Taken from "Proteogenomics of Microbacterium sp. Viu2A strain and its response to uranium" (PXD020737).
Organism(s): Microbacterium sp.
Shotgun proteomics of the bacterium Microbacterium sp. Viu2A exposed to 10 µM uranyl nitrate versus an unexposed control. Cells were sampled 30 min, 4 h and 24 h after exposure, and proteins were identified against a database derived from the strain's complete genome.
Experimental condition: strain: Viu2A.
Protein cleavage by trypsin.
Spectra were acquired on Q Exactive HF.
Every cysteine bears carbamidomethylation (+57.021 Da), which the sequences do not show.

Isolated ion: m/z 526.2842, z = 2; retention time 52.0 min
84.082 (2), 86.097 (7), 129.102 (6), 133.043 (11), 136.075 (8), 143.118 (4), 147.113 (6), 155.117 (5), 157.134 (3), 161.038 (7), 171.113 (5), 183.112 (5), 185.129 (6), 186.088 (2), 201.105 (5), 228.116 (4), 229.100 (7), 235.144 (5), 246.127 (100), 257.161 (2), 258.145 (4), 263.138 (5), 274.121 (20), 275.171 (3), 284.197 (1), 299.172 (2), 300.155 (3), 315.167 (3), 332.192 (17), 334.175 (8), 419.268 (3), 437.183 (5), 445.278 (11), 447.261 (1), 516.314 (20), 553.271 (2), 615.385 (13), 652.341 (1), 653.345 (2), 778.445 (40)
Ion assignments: 147.113 [y1], 275.171 [y2], 332.192 [y3], 445.278 [y4], 516.314 [y5], 615.385 [y6], 778.445 [y7], 274.121 [b2], 437.183 [b3], 129.102 [y1-H2O], 257.161 [y2-H2O], 258.145 [y2-NH3], 315.167 [y3-NH3], 133.043 [a1], 246.127 [a2], 143.118 [internal-VA-CO], 157.134 [internal-AI-CO], 171.113 [internal-VA], 185.129 [internal-AI], 186.088 [internal-GQ], 235.144 [internal-YV-CO], 263.138 [internal-YV], 284.197 [internal-VAI], 299.172 [internal-IGQ], 334.175 [internal-YVA], 447.261 [internal-IYVA], 84.082 [imm. K-NH3], 86.097 [imm. L/I], 136.075 [imm. Y]
Rank 1: CIYVAIGQK
Confidence in the match: 0.99
Elemental formula: C47H78N12O13S; Theoretical neutral mass: 1050.5532 Da; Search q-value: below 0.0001; Measured neutral mass: 1050.554 Da; Order taken from the database: C1-I2